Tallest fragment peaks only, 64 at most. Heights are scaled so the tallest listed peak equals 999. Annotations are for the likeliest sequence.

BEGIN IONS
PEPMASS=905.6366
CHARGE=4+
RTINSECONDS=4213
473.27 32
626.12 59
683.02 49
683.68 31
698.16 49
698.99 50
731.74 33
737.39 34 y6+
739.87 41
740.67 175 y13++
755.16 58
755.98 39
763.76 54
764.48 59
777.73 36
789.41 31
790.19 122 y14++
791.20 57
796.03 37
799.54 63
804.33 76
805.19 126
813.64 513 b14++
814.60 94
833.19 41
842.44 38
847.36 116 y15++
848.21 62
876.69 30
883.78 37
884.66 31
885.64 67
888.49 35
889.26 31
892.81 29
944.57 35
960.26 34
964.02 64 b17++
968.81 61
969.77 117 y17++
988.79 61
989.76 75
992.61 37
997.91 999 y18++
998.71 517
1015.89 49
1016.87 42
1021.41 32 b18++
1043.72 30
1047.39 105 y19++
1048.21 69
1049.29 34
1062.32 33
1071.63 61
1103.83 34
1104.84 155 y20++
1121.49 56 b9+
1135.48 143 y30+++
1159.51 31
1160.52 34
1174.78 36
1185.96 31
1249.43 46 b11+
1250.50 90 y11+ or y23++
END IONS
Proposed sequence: SEGDFDHWFGAYNVGEDDVN[+0.9840]NASPEEAEAYRK
P(correct): 35%
Alternatives: SEGDFDHWFGAYNVGEDDVNN[+0.9840]ASPEEAEAYRK [35%]; SEGDFDHWFGAYNVGEDDVNNASPEEAEAYRK isolated at M+1 [10%]; something else [20%]
Neutral mass: 3618.517 Da

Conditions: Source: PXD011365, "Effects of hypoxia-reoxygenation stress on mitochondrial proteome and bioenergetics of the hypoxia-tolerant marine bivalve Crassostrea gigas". This one is from Magallana gigas. Recorded for this sample: material: gill mitochondria. Protease: trypsin. Fragmentation mode: CID. Fragment masses are of low resolution, good to about 0.5 m/z.